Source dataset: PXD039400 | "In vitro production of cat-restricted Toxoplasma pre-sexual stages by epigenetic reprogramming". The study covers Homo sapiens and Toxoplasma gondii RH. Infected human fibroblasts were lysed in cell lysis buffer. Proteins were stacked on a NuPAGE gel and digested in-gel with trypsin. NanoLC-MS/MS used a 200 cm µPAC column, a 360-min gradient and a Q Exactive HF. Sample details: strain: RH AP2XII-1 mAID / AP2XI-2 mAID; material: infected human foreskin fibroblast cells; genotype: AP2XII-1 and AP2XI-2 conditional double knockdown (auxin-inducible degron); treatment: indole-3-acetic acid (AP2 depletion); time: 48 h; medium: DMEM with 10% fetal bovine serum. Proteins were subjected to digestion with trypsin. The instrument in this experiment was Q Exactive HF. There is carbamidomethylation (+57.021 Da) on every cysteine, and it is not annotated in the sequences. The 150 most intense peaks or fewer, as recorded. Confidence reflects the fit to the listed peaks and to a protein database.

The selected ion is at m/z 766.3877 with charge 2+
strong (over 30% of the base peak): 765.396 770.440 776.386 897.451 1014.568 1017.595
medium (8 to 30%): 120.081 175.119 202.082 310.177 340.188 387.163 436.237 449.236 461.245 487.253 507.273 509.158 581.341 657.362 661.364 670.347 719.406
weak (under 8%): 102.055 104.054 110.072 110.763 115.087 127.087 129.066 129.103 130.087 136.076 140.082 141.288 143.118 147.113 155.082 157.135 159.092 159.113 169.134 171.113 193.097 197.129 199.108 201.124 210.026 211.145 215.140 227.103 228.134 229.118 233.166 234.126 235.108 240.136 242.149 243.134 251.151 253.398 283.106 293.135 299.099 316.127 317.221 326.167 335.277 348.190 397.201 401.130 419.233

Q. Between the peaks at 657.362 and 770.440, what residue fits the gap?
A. The gap equals 113.078 and corresponds to leucine or isoleucine (L/I), which has a residue mass of 113.084.

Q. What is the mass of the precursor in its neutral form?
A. 1530.761 Da, which is the difference m/z − 1.00728 multiplied by 2.

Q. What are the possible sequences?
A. NSNAMMLLSFLYK
Confidence: very high

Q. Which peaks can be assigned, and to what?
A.
- 1014.57: y8+
- 770.44: y6+
- 657.36: y5+
- 120.08: F immonium
- 387.16: b4+
- 310.18: y2+
- 202.08: b2+
- 136.08: Y immonium
- 147.11: y1+
- 316.13: b3+
- 129.10: y1-H2O+
- 348.19: int LSF
- 299.10: b3-NH3+
- 130.09: y1-NH3+
- 104.05: M immonium

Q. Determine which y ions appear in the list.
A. y1, y2, y5, y6 and y8.

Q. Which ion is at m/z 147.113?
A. m/z 147.113 is identified as y1+, representing the last residue (K), charge 1+.